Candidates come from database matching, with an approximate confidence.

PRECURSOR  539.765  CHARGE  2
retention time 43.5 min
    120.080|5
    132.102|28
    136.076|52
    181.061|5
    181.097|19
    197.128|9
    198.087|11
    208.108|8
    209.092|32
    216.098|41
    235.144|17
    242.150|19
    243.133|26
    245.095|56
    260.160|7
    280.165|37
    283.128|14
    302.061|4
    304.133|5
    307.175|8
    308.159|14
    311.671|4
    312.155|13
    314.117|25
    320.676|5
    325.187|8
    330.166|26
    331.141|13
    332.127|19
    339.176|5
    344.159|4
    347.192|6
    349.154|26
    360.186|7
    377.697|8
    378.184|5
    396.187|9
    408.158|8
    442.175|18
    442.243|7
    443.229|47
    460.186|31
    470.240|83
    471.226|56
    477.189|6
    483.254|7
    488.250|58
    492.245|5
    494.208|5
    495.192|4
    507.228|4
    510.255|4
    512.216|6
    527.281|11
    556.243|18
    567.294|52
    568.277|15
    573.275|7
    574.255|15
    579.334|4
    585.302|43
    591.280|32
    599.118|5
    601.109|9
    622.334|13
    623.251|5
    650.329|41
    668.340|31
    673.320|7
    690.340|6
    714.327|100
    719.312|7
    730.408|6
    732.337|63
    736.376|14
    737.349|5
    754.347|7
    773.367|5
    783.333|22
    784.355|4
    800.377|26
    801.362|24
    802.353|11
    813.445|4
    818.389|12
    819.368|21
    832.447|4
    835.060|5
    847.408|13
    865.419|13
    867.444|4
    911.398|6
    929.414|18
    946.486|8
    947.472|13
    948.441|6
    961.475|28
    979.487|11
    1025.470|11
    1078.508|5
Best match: QPVYPM(+15.99)SQL (prob. 99%)
Formula: C48H75N11O15S; Calculated mass: 1077.5165 Da; Explained intensity: 62%; Bond coverage: 6 of 8; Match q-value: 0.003; Protein match: Tyrosine-protein kinase JAK1 (JAK1, P23458); Protein positions: 565-573; Species: Homo sapiens; Observed mass: 1077.515 Da; Order not shown by the fragments: Q1-V3
Fragment assignments:
y1 132.102
imm(Y) 136.076
internal-PV 197.128
internal-SQ-H2O 198.087
b2-H2O 208.108
b2-NH3 209.092
internal-SQ 216.098
y2-H2O 242.150
y2-NH3 243.133
internal-PM(+15.99) 245.095
y2 260.160
b3-H2O 307.175
b3-NH3 308.159
internal-PM(+15.99)S-H2O 314.117
b3 325.187
y3-NH3 330.166
internal-PM(+15.99)S 332.127
y3 347.192
internal-YPM(+15.99) 408.158
internal-PM(+15.99)SQ 460.186
b4-H2O 470.240
b4-NH3 471.226
b4 488.250
internal-YPM(+15.99)S 495.192
internal-VYPM(+15.99) 507.228
y5-CH4SO 527.281
b5-H2O 567.294
b5-NH3 568.277
y5-H2O 573.275
y5-NH3 574.255
b5 585.302
y5 591.280
b6-CH4SO 668.340
y6-CH4SO 690.340
b6-H2O 714.327
b6 732.337
y6 754.347
b7-H2O 801.362
b7 819.368
b8-H2O 929.414

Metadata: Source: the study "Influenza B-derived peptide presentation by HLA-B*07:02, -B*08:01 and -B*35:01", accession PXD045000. The specimen is from Homo sapiens. Experimental condition: strain: C1R.B*07:02; material: B-lymphoblastoid cells; genotype: transfected with HLA-B*07:02; treatment: uninfected; extract: HLA class I peptides immunopurified with W6/32 antibody; fraction: pool 9. The peptides under study were measured in the absence of a protease digestion step. Measured on Q Exactive.